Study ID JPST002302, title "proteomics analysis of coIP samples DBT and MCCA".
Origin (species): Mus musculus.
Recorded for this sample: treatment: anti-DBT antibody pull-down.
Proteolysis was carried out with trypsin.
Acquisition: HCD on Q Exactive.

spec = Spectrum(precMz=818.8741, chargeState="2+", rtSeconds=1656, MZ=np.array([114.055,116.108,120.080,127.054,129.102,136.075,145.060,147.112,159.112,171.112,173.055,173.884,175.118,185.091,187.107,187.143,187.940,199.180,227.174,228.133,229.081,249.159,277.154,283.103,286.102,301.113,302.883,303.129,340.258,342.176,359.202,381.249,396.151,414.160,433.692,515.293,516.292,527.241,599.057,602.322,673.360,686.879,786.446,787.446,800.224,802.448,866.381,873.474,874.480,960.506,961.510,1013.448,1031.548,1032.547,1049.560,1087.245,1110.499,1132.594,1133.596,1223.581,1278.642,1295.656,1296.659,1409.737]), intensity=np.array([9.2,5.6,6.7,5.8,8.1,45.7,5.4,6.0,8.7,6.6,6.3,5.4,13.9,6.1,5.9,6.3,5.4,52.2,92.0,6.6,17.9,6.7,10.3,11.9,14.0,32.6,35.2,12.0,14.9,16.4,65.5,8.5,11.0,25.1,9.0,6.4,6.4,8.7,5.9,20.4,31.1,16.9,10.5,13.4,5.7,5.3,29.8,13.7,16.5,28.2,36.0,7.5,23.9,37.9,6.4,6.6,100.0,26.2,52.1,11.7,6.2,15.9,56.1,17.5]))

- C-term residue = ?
  R, that is, arginine.

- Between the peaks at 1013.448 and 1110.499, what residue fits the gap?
  Between the peaks lies a gap of 97.051, matching proline (P), for which the residue mass is 97.053.

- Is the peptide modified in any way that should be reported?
  Yes, report acetylation on the N-terminus and carbamidomethylation on C9.

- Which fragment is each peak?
  y1 +R (175.118), y3 +PS (359.202), y7 (866.381), y7(2+) (433.692), y8 +F (1013.448), y9 +P (1110.499), y10 +L (1223.581), b1 +(+42.01)-A (114.055), b2 +D (229.081), b3 +G (286.102), b4 +Q (414.160), b5 +L (527.241), y3-NH3 (342.176), b4-H2O (396.151), internal DGQ (301.113), immonium F (120.080), immonium Y (136.075)

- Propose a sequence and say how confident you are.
  (+42.01)-ADGQLPFPC(+57.02)SYPSR
Chance of being right: 99%

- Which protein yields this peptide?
  Heat shock protein beta-8 (Hspb8, Q9JK92), residues 2 to 15.

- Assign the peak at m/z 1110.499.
  m/z 1110.499 corresponds to y9, i.e. the last 9 residues (PFPCSYPSR), charge 1+.